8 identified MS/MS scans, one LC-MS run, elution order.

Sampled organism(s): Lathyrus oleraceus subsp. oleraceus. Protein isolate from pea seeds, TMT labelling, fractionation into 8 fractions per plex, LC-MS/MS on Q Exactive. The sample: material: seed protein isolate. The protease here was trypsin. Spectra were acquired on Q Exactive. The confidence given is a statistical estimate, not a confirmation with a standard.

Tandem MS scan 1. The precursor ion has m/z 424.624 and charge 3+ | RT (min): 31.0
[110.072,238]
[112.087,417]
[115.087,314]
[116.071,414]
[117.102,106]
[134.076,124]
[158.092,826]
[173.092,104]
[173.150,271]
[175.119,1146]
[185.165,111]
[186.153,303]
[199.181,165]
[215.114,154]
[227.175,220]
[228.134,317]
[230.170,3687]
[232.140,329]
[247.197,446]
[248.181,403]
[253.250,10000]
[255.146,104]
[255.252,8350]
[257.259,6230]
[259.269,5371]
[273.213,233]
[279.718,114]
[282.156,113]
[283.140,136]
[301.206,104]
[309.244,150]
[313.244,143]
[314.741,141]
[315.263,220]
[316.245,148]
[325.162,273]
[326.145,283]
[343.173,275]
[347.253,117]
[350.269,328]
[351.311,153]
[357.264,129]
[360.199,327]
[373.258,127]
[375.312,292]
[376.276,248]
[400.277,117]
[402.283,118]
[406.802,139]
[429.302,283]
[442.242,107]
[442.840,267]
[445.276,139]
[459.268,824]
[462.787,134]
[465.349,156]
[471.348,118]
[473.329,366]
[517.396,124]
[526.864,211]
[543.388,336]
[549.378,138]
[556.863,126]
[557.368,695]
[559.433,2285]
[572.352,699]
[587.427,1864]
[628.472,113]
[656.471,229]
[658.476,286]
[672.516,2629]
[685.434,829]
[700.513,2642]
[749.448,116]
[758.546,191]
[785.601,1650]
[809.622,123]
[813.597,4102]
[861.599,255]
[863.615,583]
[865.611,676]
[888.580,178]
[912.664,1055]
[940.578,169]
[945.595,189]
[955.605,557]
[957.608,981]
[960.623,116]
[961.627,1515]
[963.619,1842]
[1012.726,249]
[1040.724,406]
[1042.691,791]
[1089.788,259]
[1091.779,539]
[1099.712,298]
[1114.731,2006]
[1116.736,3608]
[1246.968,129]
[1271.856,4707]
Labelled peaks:
mz,ion
175.119,y1
232.140,y2
360.199,y3
459.268,y4
572.352,y5
685.434,y6
587.427,b1
700.513,b2
813.597,b3
912.664,b4
1040.724,b5
549.378,b6++
158.092,y1-NH3
215.114,y2-NH3
343.173,y3-NH3
442.242,y4-NH3
559.433,a1
672.516,a2
785.601,a3
1012.726,a5
1271.856,prec
112.087,imm R-NH3
230.170,whole tag
Proposed sequence: [TMT6plex]-K[TMT6plex]IIVQGR
Confidence: secure
Could also be: nothing close
Intensity explained: 36%
Protein match: CBS domain-containing protein cbsx3 (KIW84_021576, A0A9D5B9J6)
Protein positions: 118-124
Measured neutral mass: 1270.850 Da

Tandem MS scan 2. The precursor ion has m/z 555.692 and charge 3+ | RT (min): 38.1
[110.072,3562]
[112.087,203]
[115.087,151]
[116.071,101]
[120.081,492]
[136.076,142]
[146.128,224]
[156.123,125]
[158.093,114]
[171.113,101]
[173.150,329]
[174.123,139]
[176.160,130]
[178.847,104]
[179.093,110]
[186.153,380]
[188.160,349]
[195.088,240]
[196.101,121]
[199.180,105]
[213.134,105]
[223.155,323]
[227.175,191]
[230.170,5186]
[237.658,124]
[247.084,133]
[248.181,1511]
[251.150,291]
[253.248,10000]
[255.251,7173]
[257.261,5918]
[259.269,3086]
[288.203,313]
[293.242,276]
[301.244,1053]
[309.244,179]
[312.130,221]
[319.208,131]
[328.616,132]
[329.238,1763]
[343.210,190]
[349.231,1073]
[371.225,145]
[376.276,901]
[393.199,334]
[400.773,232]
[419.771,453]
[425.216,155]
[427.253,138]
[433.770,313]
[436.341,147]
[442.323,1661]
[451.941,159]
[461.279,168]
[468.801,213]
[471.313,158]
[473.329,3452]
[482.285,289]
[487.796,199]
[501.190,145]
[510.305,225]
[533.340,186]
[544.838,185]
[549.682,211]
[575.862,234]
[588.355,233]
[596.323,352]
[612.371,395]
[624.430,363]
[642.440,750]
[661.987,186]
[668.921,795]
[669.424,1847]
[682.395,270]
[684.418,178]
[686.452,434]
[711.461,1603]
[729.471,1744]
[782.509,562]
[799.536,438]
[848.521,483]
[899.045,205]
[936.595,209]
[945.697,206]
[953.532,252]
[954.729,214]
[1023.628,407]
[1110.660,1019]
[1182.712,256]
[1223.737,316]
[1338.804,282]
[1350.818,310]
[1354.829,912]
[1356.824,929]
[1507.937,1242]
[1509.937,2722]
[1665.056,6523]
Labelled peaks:
mz,ion
376.276,y1
473.329,y2
686.452,y4
799.536,y5
936.595,y6
468.801,y6++
1023.628,y7
1110.660,y8
1223.737,y9
612.371,y9++
668.921,y10++
329.238,b1
442.323,b2
642.440,b4
729.471,b5
433.770,b6++
669.424,y4-NH3
782.509,y5-NH3
624.430,b4-H2O
711.461,b5-H2O
848.521,b6-H2O
588.355,b9-NH3++
301.244,a1
549.682,prec-H2O+++
1665.056,prec
312.130,SSH internal
425.216,LSSH internal
110.072,imm H
112.087,imm R-NH3
230.170,whole tag
Proposed sequence: [TMT6plex]-VILSSHLGRPK[TMT6plex]
Confidence: secure
Could also be: nothing close
Intensity explained: 44%
Measured neutral mass: 1664.054 Da

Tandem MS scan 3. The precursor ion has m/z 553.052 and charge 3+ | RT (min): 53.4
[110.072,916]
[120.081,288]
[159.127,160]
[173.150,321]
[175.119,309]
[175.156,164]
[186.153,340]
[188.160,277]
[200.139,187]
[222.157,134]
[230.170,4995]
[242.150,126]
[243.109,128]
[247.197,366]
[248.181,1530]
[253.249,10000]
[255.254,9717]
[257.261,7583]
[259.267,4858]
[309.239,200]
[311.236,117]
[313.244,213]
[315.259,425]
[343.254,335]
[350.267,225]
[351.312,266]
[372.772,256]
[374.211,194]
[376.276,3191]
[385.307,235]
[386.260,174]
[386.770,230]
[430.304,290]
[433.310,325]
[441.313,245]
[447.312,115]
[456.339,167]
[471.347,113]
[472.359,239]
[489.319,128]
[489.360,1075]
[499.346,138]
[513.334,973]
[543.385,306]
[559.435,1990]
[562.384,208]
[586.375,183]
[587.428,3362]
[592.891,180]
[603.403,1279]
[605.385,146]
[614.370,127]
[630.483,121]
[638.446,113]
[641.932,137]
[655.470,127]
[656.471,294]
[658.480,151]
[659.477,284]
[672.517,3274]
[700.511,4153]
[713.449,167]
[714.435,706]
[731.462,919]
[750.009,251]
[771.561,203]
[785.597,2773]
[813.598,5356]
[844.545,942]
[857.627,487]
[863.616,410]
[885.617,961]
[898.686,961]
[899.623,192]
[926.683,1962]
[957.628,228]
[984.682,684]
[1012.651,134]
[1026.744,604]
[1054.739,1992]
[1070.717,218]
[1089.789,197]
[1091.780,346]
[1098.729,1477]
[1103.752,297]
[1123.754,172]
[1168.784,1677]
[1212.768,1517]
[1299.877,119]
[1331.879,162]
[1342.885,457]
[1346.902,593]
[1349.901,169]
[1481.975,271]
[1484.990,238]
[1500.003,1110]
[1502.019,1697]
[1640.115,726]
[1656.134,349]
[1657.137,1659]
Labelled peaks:
mz,ion
376.276,y1
489.360,y2
603.403,y3
731.462,y4
844.545,y5
957.628,y6
1070.717,y7
587.428,b1
700.511,b2
813.598,b3
926.683,b4
1054.739,b5
1168.784,b6
471.347,y2-H2O
586.375,y3-NH3
713.449,y4-H2O
714.435,y4-NH3
559.435,a1
672.517,a2
785.597,a3
898.686,a4
1026.744,a5
1657.137,prec
230.170,whole tag
Proposed sequence: [TMT6plex]-K[TMT6plex]LLLQNLK[TMT6plex]
Confidence: secure
Could also be: nothing close
Intensity explained: 43%
Measured neutral mass: 1656.134 Da

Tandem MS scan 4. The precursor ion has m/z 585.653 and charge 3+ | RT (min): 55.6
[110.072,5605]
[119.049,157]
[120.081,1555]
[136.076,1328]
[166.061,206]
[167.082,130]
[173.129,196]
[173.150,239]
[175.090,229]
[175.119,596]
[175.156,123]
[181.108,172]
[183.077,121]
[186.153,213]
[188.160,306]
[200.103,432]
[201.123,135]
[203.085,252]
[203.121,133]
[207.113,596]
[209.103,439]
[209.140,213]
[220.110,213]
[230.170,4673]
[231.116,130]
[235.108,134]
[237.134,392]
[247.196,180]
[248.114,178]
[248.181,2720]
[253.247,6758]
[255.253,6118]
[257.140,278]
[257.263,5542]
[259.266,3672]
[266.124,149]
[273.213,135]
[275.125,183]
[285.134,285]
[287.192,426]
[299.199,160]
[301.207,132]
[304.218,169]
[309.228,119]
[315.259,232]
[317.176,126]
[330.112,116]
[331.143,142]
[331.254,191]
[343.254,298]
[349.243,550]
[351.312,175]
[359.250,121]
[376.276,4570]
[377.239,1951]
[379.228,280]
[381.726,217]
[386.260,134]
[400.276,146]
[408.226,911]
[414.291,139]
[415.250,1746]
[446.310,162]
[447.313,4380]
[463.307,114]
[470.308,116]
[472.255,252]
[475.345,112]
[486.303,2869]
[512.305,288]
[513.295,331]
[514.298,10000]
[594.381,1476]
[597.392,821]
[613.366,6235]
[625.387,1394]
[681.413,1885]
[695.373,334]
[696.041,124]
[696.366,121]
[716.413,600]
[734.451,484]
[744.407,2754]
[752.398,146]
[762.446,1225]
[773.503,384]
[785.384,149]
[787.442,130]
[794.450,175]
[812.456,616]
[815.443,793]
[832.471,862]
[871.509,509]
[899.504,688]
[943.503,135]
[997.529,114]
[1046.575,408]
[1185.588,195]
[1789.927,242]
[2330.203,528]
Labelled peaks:
mz,ion
376.276,y1
447.313,y2
594.381,y3
681.413,y4
812.456,y5
377.239,b1
514.298,b2
613.366,b3
744.407,b4
815.443,b5
408.226,b5++
943.503,b6
472.255,b6++
359.250,y1-NH3
794.450,y5-H2O
349.243,a1
486.303,a2
716.413,a4
175.090,MA-CO internal
200.103,AQ internal
203.085,MA internal
203.121,VM-CO internal
207.113,SF-CO internal
209.140,HV-CO internal
231.116,VM internal
235.108,SF internal
237.134,HV internal
331.143,MAQ internal
110.072,imm H
120.081,imm F
230.170,whole tag
Proposed sequence: [TMT6plex]-FHVMAQMSFAK[TMT6plex]
Confidence: secure
Could also be: nothing close
Intensity explained: 55%
Protein match: Cupin type-1 domain-containing protein (KIW84_024656, A0A9D5BCZ9)
Protein positions: 341-351
Measured neutral mass: 1753.937 Da

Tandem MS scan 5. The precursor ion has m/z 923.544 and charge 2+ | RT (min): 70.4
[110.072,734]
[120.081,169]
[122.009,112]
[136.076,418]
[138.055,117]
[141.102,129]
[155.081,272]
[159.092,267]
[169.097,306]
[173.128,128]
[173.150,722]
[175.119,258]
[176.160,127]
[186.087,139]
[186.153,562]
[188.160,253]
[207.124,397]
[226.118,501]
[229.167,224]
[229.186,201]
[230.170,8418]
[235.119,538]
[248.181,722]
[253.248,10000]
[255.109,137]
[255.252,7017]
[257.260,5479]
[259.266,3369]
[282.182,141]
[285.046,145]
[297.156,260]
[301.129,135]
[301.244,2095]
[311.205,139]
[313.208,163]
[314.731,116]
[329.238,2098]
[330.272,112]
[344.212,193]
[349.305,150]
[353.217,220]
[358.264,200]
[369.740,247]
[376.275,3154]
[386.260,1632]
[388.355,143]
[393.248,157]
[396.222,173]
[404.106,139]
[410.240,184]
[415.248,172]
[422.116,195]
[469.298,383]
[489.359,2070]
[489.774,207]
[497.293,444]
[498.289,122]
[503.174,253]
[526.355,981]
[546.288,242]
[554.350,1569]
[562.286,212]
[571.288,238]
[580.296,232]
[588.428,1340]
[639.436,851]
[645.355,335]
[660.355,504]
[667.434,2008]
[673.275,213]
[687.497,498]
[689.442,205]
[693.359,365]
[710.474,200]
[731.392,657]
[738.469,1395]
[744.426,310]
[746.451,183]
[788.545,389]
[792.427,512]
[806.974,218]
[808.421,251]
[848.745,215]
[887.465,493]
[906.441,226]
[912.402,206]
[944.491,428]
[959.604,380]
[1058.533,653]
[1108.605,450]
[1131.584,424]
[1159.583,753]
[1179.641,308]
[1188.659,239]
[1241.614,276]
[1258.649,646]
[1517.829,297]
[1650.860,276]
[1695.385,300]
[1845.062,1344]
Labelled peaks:
mz,ion
376.275,y1
489.359,y2
588.428,y3
687.497,y4
788.545,y5
959.604,y7
1108.605,y8
1179.641,y9
1517.829,y13
329.238,b1
386.260,b2
554.350,b4
667.434,b5
738.469,b6
887.465,b7
944.491,b8
1058.533,b9
1159.583,b10
1258.649,b11
546.288,y8-NH3++
1241.614,b11-NH3
301.244,a1
358.264,a2
526.355,a4
639.436,a5
710.474,a6
1131.584,a10
226.118,GPA internal
282.182,PAL internal
353.217,PALA internal
422.116,C[+45.9877]GNT internal
230.170,whole tag
Proposed sequence: [+229.1629]-VGPALAC[+45.9877]GNTVVLK[+229.1629]
Confidence: probable
Could also be: nothing close
Protein match: aldehyde dehydrogenase (NAD(+)) (KIW84_043710, A0A9D5APG0)
Protein positions: 219-232
Measured neutral mass: 1845.073 Da

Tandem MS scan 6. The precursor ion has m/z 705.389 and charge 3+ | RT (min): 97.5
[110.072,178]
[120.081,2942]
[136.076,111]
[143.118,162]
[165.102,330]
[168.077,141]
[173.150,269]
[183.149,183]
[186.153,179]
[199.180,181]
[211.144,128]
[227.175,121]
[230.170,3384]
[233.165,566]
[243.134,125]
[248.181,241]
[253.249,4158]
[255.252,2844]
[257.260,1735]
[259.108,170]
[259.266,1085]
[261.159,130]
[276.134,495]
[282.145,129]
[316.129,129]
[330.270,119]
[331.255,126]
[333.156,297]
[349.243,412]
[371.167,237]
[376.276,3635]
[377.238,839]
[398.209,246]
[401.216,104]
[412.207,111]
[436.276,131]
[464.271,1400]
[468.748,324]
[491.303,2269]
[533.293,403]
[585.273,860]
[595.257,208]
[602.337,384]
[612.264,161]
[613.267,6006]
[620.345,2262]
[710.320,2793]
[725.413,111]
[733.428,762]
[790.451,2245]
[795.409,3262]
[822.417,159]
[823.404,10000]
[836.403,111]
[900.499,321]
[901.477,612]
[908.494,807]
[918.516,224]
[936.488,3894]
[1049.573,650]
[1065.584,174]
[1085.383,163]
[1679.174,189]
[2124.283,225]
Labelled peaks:
mz,ion
376.276,y1
491.303,y2
620.345,y3
733.428,y4
790.451,y5
918.516,y6
1065.584,y7
533.293,y7++
377.238,b1
464.271,b2
613.267,b3
710.320,b4
823.404,b5
936.488,b6
1049.573,b7
602.337,y3-H2O
900.499,y6-H2O
901.477,y6-NH3
595.257,b3-H2O
349.243,a1
436.276,a2
585.273,a3
795.409,a5
908.494,a6
183.149,PI-CO internal
199.180,II-CO internal
211.144,PI internal
227.175,II internal
233.165,LF-CO internal
243.134,LE internal
261.159,LF internal
276.134,FQ internal
333.156,FQG internal
120.081,imm F
230.170,whole tag
Proposed sequence: [+229.1629]-FSC[+45.9877]PIILFQGLEDK[+229.1629]
Confidence: probable
Could also be: nothing close
Protein match: Peptidase S9 prolyl oligopeptidase catalytic domain-containing protein (KIW84_054972, A0A9D4WX24)
Protein positions: 658-671
Measured neutral mass: 2113.145 Da

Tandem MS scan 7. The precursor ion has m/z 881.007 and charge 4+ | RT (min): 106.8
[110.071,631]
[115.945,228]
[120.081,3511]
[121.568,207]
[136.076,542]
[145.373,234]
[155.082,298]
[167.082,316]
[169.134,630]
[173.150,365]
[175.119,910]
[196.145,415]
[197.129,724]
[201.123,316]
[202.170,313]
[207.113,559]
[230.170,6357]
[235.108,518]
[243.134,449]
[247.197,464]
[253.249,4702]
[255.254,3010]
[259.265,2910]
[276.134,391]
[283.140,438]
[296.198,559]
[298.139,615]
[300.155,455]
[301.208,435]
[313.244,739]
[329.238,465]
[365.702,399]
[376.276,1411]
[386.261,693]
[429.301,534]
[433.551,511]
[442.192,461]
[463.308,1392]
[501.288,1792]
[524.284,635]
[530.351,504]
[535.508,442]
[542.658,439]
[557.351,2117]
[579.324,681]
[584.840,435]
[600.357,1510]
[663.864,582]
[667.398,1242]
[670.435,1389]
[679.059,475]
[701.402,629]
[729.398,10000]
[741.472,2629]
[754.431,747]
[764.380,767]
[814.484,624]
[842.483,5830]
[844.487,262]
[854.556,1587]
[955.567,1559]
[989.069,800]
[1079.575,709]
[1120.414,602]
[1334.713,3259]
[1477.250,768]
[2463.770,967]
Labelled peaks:
mz,ion
175.119,y1
1334.713,y11
989.069,y15++
301.208,b1
501.288,b3
600.357,b4
729.398,b5
842.483,b6
955.567,b7
701.402,a5
814.484,a6
296.198,PVV internal
300.155,AEV internal
530.351,TAK[TMT6plex] internal
120.081,imm F
136.076,imm Y
230.170,whole tag
Proposed sequence: [TMT6plex]-AAEVEILNSFQLLTAK[TMT6plex]PVVYLINMTER
Confidence: probable
Could also be: nothing close
Intensity explained: 48%
Protein match: Obg-like ATPase 1 (KIW84_014590, A0A9D5BN33)
Protein positions: 208-234
Measured neutral mass: 3519.999 Da

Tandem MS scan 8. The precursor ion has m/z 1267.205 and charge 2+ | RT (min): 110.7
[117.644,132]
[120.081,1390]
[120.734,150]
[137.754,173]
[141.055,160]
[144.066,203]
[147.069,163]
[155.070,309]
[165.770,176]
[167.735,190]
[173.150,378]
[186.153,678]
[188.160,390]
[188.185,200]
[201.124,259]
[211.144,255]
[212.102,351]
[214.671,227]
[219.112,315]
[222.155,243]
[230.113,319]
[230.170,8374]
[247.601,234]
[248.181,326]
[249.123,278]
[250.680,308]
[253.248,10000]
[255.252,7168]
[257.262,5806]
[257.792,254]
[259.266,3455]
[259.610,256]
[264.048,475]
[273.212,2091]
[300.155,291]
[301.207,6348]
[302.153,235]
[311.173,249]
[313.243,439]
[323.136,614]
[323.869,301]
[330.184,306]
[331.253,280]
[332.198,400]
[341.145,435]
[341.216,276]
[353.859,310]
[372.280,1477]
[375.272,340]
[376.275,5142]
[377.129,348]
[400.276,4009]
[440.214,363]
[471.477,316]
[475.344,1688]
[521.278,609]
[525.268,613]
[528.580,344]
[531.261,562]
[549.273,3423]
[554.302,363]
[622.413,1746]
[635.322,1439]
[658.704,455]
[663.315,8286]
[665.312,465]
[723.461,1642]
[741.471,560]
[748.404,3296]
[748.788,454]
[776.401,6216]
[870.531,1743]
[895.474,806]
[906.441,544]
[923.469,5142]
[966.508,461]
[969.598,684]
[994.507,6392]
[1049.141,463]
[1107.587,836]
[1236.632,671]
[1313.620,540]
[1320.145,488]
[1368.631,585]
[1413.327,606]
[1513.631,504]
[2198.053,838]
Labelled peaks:
mz,ion
376.275,y1
475.344,y2
622.413,y3
723.461,y4
870.531,y5
969.598,y6
301.207,b1
400.276,b2
549.273,b3
663.315,b4
776.401,b5
923.469,b6
994.507,b7
1107.587,b8
1236.632,b9
531.261,b3-H2O
906.441,b6-NH3
273.212,a1
372.280,a2
521.278,a3
635.322,a4
748.404,a5
895.474,a6
966.508,a7
201.124,TV internal
212.102,GAT-H2O internal
219.112,FA internal
230.113,GAT internal
249.123,FT internal
264.048,C[+45.9877]N internal
300.155,LEG internal
332.198,LFA internal
377.129,C[+45.9877]NL internal
120.081,imm F
230.170,whole tag
Proposed sequence: [+229.1629]-AVC[+45.9877]NLFALEGATVVFTFVK[+229.1629]
Confidence: probable
Could also be: nothing close
Protein match: NADPH-dependent aldehyde reductase 1 (KIW84_030484, A0A9D4XPH4)
Protein positions: 57-75
Measured neutral mass: 2532.395 Da